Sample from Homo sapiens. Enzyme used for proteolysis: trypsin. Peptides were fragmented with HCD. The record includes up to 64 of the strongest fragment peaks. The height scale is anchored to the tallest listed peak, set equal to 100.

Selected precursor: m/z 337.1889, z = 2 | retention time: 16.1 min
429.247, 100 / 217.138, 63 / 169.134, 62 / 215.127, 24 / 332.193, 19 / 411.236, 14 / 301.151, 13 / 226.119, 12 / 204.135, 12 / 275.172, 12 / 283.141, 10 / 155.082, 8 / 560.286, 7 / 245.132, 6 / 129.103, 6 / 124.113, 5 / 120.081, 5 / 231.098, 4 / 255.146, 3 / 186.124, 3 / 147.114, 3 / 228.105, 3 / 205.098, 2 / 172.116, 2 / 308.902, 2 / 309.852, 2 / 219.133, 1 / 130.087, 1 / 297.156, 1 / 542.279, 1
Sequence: IMPGAGK (almost certain, 99%)
PTMs: none | Chemical formula: C29H52N8O8S | Mass error: +0.5 ppm | Backbone bonds with an ion: 6 of 6 | From protein: Inositol polyphosphate-5-phosphatase A (INPP5A, Q14642) | Protein positions: 394-400 | Species: Homo sapiens
What each peak is: 147.114 y1 +K; 204.135 y2 +G; 275.172 y3 +A; 332.193 y4 +G; 429.247 y5 +P; 215.127 y5(2+); 560.286 y6 +M; 245.132 b2 +IM; 129.103 y1-H2O; 130.087 y1-NH3; 186.124 y2-H2O; 217.138 a2; 155.082 int PG; 226.119 int PGA; 283.141 int PGAG